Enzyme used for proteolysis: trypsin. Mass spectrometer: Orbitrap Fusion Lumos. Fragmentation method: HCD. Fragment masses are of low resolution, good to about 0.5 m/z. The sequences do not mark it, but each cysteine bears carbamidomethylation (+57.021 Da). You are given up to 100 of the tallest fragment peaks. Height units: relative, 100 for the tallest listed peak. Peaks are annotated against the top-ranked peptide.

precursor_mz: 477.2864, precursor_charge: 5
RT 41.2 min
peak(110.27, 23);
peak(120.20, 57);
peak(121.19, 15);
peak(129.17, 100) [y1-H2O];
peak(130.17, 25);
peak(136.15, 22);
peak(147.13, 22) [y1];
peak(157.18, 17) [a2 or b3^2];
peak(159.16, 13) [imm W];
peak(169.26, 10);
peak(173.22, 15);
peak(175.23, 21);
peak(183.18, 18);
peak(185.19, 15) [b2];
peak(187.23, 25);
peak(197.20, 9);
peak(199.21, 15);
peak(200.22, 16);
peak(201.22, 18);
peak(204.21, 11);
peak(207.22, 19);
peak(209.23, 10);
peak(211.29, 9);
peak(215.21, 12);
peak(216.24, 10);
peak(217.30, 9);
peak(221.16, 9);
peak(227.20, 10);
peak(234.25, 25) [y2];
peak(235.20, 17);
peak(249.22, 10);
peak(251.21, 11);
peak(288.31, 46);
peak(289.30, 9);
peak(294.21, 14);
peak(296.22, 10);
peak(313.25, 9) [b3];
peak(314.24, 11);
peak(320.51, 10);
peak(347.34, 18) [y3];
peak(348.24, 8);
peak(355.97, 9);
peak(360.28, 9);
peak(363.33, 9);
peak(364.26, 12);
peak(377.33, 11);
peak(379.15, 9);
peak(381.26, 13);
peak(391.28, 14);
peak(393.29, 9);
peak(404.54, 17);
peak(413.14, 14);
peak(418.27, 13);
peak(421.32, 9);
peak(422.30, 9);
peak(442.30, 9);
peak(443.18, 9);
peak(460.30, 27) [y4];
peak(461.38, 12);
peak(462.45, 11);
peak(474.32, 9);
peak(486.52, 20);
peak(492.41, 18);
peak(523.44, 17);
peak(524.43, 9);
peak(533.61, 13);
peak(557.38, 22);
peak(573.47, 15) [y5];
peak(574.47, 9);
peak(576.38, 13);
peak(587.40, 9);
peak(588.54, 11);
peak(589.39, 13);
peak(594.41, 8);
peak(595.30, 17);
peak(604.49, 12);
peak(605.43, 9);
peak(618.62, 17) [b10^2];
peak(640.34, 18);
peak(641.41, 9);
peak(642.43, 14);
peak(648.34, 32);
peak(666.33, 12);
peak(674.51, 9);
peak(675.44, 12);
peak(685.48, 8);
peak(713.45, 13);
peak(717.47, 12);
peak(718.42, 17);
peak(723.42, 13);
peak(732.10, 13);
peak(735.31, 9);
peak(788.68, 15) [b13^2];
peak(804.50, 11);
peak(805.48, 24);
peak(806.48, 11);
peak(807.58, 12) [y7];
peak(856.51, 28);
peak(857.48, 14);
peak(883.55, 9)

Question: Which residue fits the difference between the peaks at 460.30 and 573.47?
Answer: Peak-to-peak difference 113.17; matches leucine or isoleucine (L/I), residue mass 113.08.

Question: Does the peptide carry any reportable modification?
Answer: None.

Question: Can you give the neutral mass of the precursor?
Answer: Neutral mass: 2381.396 Da; formula: (m/z − 1.00728) × 5.

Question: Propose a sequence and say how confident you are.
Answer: LAKLEKWQTHLINPHIILSK, 99%

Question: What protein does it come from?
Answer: Ribosome-associated factor Y (yfiA, P0AD51), residues 24 to 43.

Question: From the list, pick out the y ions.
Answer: y1, y2, y3, y4, y5 and y7.

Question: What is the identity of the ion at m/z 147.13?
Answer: The peak at m/z 147.13 belongs to y1, i.e. the last residue (K), charge 1+.